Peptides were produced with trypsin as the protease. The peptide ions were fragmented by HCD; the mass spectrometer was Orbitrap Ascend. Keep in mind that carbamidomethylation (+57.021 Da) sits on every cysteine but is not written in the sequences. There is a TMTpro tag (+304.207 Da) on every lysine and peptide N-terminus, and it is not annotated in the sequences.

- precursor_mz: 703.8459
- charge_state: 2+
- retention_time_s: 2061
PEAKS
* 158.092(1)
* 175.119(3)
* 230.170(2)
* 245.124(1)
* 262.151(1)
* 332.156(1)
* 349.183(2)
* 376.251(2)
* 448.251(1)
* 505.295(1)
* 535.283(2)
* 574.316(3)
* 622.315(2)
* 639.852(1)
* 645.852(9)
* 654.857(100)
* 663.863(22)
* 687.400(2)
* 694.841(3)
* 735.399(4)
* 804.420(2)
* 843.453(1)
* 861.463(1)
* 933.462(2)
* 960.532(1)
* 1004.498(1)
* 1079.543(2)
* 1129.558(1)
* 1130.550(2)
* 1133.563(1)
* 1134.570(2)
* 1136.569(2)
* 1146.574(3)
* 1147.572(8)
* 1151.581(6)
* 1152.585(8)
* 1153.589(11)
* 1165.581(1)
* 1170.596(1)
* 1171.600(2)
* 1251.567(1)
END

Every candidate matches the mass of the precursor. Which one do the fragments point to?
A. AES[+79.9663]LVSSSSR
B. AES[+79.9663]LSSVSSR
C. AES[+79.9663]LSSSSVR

Best fit: B

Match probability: 99%
Peaks accounted for: 175.119 is y1; 262.151 is y2; 349.183 is y3; 448.251 is y4; 535.283 is y5; 622.315 is y6; 735.399 is y7; 376.251 is b1; 505.295 is b2; 158.092 is y1-17; 245.124 is y2-17; 332.156 is y3-17; 804.420 is y8-98; 933.462 is y9-98; 574.316 is b3-98; 687.400 is b4-98; 861.463 is b6-98; 960.532 is b7-98; 654.857 is prec-98^2; 694.841 is prec-18^2